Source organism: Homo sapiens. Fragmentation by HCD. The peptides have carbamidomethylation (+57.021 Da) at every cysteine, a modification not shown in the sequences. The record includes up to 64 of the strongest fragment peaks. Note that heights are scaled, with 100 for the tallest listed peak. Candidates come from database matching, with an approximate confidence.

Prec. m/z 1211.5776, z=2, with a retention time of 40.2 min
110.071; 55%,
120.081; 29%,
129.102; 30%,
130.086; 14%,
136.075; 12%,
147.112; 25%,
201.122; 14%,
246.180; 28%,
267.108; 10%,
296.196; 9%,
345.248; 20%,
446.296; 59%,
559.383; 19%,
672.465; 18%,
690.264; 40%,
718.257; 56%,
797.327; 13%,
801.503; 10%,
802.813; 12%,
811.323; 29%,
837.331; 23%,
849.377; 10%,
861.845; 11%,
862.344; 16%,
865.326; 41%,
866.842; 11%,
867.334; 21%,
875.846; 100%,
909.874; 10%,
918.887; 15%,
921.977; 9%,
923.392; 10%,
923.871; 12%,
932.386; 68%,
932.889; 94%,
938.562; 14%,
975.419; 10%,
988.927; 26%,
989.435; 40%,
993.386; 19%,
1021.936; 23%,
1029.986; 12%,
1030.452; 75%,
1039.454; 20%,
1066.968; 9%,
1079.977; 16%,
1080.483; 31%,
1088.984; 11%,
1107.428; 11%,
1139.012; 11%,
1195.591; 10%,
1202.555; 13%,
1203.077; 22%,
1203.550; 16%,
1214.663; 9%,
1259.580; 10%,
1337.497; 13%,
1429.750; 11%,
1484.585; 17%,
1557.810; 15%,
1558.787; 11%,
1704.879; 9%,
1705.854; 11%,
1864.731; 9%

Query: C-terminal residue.
Lysine, K.

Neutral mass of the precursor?
Neutral mass = 2 × (m/z − 1.00728) = 2421.141 Da.

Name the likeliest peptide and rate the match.
FTDCGHFQNTEFHELITVVK
Reliability: 99%
Alternatives: none

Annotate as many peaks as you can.
875.846 b14++ | 932.889 b15++ isotope | 1030.452 b17-H2O++ | 932.386 b15++ | 446.296 y4 | 718.257 b6 | 110.071 immonium H | 865.326 b7 | 989.435 b16++ isotope | 690.264 a6 | 1080.483 b18-NH3++ | 129.102 y1-H2O | 120.081 immonium F | 811.323 b13++ | 246.180 y2 | 988.927 b16++ | 147.112 y1 | 837.331 a7 | 867.334 b14-NH3++ | 345.248 y3 | 1039.454 b17++ | 559.383 y5 | 993.386 b8 | 672.465 y6 | 1484.585 b12 | 1079.977 b18-H2O++ | 1557.810 y13 | 201.122 internal TV | 938.562 y8 | 130.086 y1-NH3 | 1337.497 b11 | 1202.555 precursor-H2O++ | 1029.986 y17++ | 802.813 b13-NH3++ | 923.871 b15-NH3++ | 1088.984 b18++ | 866.842 b14-H2O++ | 1107.428 b9 | 1429.750 y12 | 267.108 internal HE | 923.392 b15-H2O++ | 801.503 y7 | 1214.663 y10 | 1704.879 y14

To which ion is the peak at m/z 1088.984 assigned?
Peak at m/z 1088.984, assigned b18++: the first 18 residues (FTDCGHFQNTEFHELITV), charge 2+.